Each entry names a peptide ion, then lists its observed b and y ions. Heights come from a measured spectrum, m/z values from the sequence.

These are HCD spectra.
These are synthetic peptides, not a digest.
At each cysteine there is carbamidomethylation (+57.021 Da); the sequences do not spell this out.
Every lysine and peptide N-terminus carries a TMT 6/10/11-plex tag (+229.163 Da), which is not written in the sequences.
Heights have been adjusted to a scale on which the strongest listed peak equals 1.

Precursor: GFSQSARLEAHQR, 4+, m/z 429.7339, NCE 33
534.2889   1.00 "y9^2"
434.2601   0.54 "b2"
603.3275   0.38 "b9^2"
303.1775   0.33 "y2"
287.1917   0.28 "b1"
220.6219   0.26 "y3^2"
521.2921   0.26 "b3"
598.3182   0.22 "y10^2"
256.1404   0.21 "y4^2"
490.7729   0.20 "y8^2"
638.8460   0.17 "b10^2"
440.2365   0.16 "y3"
175.1190   0.14 "y1"
511.2736   0.11 "y4"
641.8342   0.09 "y11^2"
482.2641   0.08 "b7^2"
356.5284   0.04 "y9^3"
455.2543   0.04 "y7^2"
640.3162   0.04 "y5"
649.3507   0.04 "b4"
753.4002   0.03 "y6"
377.2037   0.02 "y6^2"
538.8062   0.02 "b8^2"
707.3754   0.02 "b11^2"
715.3684   0.01 "y12^2"

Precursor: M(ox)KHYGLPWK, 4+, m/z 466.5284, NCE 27
330.2076   1.00 "y3^2"
364.5406   0.54 "b5^3"
602.8493   0.52 "b6^2"
376.2757   0.31 "y1"
402.2353   0.29 "b6^3"
659.4078   0.27 "y3"
546.3073   0.25 "b5^2"
562.3550   0.25 "y2"
436.2648   0.15 "b3^2"
345.5334   0.06 "b4^3"
291.1790   0.03 "b3^3"
386.7496   0.02 "y4^2"
434.5862   0.02 "b7^3"
517.7965   0.02 "b4^2"

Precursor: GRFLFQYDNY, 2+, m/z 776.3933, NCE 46
850.5137   1.00 "b5"
443.2928   0.70 "b2"
489.7898   0.55 "b6^2"
182.0812   0.45 "y1"
425.7605   0.45 "b5^2"
628.8349   0.45 "b8^2"
703.4453   0.45 "b4"
978.5723   0.45 "b6"
287.1917   0.35 "b1"
590.3612   0.35 "b3"
1256.6625   0.20 "b8"

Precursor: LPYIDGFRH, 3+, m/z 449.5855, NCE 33
603.3704   1.00 "b3"
343.2543   0.96 "b1"
631.2947   0.68 "y5"
516.2678   0.41 "y4"
440.3070   0.13 "b2"
258.6375   0.12 "y4^2"
744.3787   0.11 "y6"
156.0768   0.10 "y1"
316.1510   0.06 "y5^2"
459.2463   0.04 "y3"
312.1779   0.03 "y2"
831.4814   0.03 "b5"
230.1268   0.02 "y3^2"
372.6930   0.02 "y6^2"
716.4544   0.02 "b4"
596.3398   0.01 "b8^2"
907.4421   0.01 "y7"

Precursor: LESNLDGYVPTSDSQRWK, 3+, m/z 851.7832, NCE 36
1333.7062   1.00 "y9"
958.5043   0.80 "b7"
901.4828   0.76 "b6"
467.2770   0.70 "y5^2"
667.3568   0.70 "y9^2"
826.9333   0.61 "y12^2"
376.2757   0.57 "y1"
1121.5676   0.57 "b8"
673.3718   0.41 "b4"
1220.6360   0.39 "b9"
343.2543   0.37 "b1"
472.2969   0.35 "b2"
933.5468   0.20 "y5"
786.4559   0.17 "b5"
562.3550   0.15 "y2"
716.8909   0.15 "y10^2"
884.4468   0.15 "y13^2"
559.3289   0.13 "b3"
1041.5264   0.13 "y16^2"
1106.0476   0.11 "y17^2"
1135.6057   0.11 "y7"
1317.6888   0.11 "b10"
996.4972   0.09 "b16^2"
1236.6534   0.09 "y8"
1432.7745   0.09 "y10"
1048.5737   0.07 "y6"
423.7610   0.04 "y4^2"
940.9888   0.04 "y14^2"
998.0103   0.04 "y15^2"
1620.7954   0.04 "b13"
1652.8594   0.04 "y12"
359.7317   0.02 "y3^2"
524.7905   0.02 "y6^2"
568.3065   0.02 "y7^2"

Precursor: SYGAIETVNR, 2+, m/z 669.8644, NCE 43
608.3242   1.00 "b4"
175.1190   0.84 "y1"
317.2022   0.49 "b1"
721.4082   0.42 "b5"
489.2780   0.40 "y4"
850.4508   0.38 "b6"
537.2870   0.36 "b3"
480.2656   0.15 "b2"
289.1619   0.14 "y2"
859.4632   0.14 "y8"
951.4985   0.13 "b7"
1022.5266   0.12 "y9"
388.2303   0.11 "y3"
618.3206   0.09 "y5"
731.4046   0.06 "y6"
802.4418   0.04 "y7"
1050.5669   0.01 "b8"

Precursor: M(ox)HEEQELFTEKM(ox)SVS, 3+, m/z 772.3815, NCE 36
515.2291   1.00 "b6^2"
450.7078   0.50 "b5^2"
571.7711   0.24 "b7^2"
386.6785   0.18 "b4^2"
322.1572   0.11 "b3^2"
772.3497   0.11 "b4"
1026.5339   0.10 "y7"
514.2645   0.09 "b2"
1029.4509   0.09 "b6"
643.3071   0.07 "b3"
1173.6023   0.07 "y8"
925.4862   0.06 "y6"
796.4436   0.05 "y5"
900.4083   0.04 "b5"
1142.5349   0.04 "b7"
257.6359   0.03 "b2^2"
377.2056   0.03 "b1"
645.3053   0.02 "b8^2"
938.9794   0.02 "b11^2"
1286.6864   0.02 "y9"
205.1183   0.01 "y2"
1289.6034   0.01 "b8"

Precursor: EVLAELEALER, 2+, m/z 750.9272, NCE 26
175.1190   1.00 "y1"
488.2827   0.80 "y4"
359.2128   0.73 "b1"
458.2812   0.58 "b2"
730.4094   0.48 "y6"
771.4450   0.48 "b5"
1013.5717   0.44 "b7"
571.3653   0.43 "b3"
1142.6416   0.28 "y10"
930.4891   0.27 "y8"
1043.5731   0.26 "y9"
1326.7355   0.25 "b10"
642.4024   0.24 "b4"
1084.6088   0.22 "b8"
884.5291   0.16 "b6"
859.4520   0.14 "y7"
1197.6929   0.11 "b9"
617.3253   0.08 "y5"
304.1616   0.07 "y2"
417.2456   0.05 "y3"

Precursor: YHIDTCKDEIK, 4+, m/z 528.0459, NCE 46
393.2336   1.00 "b1"
530.2924   0.97 "b2"
376.2757   0.44 "y1"
379.7054   0.26 "b4^2"
265.6499   0.20 "b2^2"
489.3598   0.20 "y2"
618.4024   0.16 "y3"
733.4293   0.12 "y4"
676.3864   0.09 "y7^2"
733.8999   0.08 "y8^2"
758.4034   0.08 "b4"
545.8472   0.07 "y5^2"
625.8625   0.07 "y6^2"
643.3765   0.05 "b3"
322.1919   0.02 "b3^2"
364.2339   0.01 "y5^3"
430.2292   0.01 "b5^2"
746.3870   0.01 "b8^2"
859.4511   0.01 "b5"

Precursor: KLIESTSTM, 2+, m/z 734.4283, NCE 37
471.8231   1.00 "b4^2"
515.3391   0.70 "b5^2"
565.8629   0.64 "b6^2"
609.3789   0.52 "b7^2"
942.6389   0.35 "b4"
700.5121   0.27 "b2"
251.1060   0.24 "y2"
813.5963   0.22 "b3"
150.0583   0.19 "y1"
659.9028   0.17 "b8^2"
1029.6709   0.16 "b5"
1130.7185   0.11 "b6"
1217.7506   0.06 "b7"

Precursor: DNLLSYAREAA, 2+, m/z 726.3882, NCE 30
345.1971   1.00 "b1"
581.8245   0.94 "b8^2"
685.4082   0.70 "b4"
646.3458   0.65 "b9^2"
681.8644   0.61 "b10^2"
459.2401   0.57 "b2"
572.3242   0.53 "b3"
772.4402   0.49 "b5"
1107.5793   0.44 "y10"
767.3682   0.38 "y7"
880.4523   0.27 "y8"
935.5035   0.25 "b6"
1006.5406   0.18 "b7"
993.5364   0.14 "y9"
680.3362   0.13 "y6"
161.0921   0.12 "y2"
446.2358   0.10 "y4"
517.2729   0.10 "y5"
290.1347   0.05 "y3"

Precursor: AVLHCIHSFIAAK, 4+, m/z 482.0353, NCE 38
518.3500   1.00 "y3"
447.3128   0.74 "y2"
376.2757   0.66 "y1"
405.7283   0.41 "b5^2"
530.7998   0.36 "b7^2"
574.3158   0.31 "b8^2"
513.3598   0.27 "b3"
354.2023   0.24 "b7^3"
383.2130   0.23 "b8^3"
462.2704   0.21 "b6^2"
400.2757   0.19 "b2"
631.4340   0.15 "y4"
325.7130   0.14 "b4^2"
517.2885   0.13 "b12^3"
923.5334   0.13 "b6"
650.4187   0.11 "b4"
810.4493   0.11 "b5"
301.2073   0.08 "b1"
647.8500   0.06 "b9^2"
432.2358   0.04 "b9^3"
778.5024   0.02 "y5"
865.5345   0.02 "y6"
224.1601   0.01 "y2^2"